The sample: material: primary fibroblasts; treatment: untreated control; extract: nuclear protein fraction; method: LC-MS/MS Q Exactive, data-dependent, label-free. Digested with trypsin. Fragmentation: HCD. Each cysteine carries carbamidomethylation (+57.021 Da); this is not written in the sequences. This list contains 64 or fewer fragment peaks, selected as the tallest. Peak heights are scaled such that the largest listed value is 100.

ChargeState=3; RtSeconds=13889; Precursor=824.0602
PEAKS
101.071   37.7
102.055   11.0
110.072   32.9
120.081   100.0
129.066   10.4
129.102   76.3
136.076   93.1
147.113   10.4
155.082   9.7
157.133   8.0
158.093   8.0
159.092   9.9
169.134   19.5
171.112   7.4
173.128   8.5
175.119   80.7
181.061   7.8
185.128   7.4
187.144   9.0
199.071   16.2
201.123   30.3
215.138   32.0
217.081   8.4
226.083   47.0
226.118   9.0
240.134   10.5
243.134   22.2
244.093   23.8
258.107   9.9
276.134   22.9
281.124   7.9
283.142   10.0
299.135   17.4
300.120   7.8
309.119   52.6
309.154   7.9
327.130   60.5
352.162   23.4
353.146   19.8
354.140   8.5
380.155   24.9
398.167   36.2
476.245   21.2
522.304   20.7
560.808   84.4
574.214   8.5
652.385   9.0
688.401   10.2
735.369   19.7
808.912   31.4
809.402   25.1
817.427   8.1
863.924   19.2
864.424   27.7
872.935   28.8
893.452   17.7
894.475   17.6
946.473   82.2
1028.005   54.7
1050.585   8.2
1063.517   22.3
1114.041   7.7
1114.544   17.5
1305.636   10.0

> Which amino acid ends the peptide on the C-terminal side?
Arginine (R).

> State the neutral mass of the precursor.
The value is 2469.159 Da, the product of (m/z − 1.00728) and 3.

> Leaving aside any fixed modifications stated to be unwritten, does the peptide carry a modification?
No reportable modification.

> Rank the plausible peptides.
ENTAYFQFFSDARELESFLR
Certainty: high, 99%
Next best: n/a

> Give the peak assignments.
101.071: imm(Q)
102.055: a1
120.081: imm(F)
136.076: imm(Y)
158.093: y1-NH3
175.119: y1
199.071: internal-ES-H2O
215.138: internal-EL-CO
217.081: internal-ES
226.083: b2-H2O
243.134: internal-EL
244.093: b2
276.134: internal-FQ
327.130: b3-H2O
398.167: b4-H2O
522.304: y4
560.808: y9 2+
735.369: y12 2+
808.912: y13 2+
863.924: y14-H2O 2+
864.424: y14-NH3 2+
872.935: y14 2+
946.473: y15 2+
1028.005: y16 2+
1063.517: y17 2+
1114.041: y18 2+
1114.544: y18 2+ M+1
1305.636: y11-NH3